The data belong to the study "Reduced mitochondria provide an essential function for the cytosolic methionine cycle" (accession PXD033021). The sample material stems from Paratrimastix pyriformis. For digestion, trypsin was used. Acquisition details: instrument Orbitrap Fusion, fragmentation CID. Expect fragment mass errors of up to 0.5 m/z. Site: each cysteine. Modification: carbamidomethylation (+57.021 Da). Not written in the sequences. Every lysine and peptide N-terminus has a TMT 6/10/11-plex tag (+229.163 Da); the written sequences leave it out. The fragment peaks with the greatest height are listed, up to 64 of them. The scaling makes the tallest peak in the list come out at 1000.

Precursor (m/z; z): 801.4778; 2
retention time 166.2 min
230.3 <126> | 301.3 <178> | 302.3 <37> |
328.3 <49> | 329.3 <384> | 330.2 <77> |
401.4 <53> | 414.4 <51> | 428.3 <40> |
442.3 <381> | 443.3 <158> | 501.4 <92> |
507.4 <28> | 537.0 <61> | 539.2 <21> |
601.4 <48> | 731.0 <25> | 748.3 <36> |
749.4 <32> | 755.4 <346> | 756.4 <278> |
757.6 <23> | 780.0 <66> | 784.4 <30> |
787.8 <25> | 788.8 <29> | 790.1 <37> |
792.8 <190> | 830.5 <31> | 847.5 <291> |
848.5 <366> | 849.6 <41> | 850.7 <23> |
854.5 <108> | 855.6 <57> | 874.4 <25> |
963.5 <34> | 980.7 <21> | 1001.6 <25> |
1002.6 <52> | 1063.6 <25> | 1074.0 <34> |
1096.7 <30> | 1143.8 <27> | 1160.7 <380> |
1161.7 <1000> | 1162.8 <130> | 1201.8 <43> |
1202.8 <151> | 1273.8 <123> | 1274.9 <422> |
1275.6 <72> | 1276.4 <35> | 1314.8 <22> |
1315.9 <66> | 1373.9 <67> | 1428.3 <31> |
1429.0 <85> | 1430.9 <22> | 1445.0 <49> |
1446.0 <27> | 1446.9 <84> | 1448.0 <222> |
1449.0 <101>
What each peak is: 401.4 y3, 601.4 y5, 847.5 y7, 1063.6 y9, 1160.7 y10, 1273.8 y11, 329.3 b1, 442.3 b2, 755.4 b5, 854.5 b6, 1001.6 b7, 1201.8 b9, 1314.8 b10, 830.5 y7-NH3, 301.3 a1, 414.4 a2, 443.3 b2 isotope, 855.6 b6 isotope
Candidates, best first:
#1 VLPTDVFAELLR, very high
Mods: only the fixed ones; Chemical formula: C72[13C]4H125N16[15N]O20; Precursor error: +1.2 ppm; Explained intensity: 37%; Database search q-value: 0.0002; Taxon: Paratrimastix pyriformis; Stretches of unproven order: T4-D5, A8-E9, L11-R12